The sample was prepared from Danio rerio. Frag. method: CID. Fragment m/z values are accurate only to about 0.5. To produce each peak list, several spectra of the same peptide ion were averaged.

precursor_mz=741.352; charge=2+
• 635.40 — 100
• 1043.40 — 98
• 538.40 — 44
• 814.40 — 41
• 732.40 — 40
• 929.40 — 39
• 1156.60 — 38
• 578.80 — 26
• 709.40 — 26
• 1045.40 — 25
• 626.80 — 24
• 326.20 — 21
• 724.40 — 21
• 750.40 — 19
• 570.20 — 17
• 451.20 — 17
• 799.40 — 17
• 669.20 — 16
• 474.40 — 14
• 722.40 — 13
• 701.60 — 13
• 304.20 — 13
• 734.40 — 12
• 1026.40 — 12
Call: VLLLNDM(ox)ESM(ox)ER (prob. 99%)
Chemical formula: C60H104N16O23S2 | Calculated monoisotopic mass: 1480.6902 Da | Cleavages seen: 8 of 11
Fragment matches: y2 = 304.20; b3 = 326.20; y3 = 451.20; y4 = 538.40; y9(2+) = 578.80; y10(2+) = 635.40; p-H2O(2+) = 732.40; y6 = 814.40; y7 = 929.40; y8-NH3 = 1026.40; y8 = 1043.40; y9 = 1156.60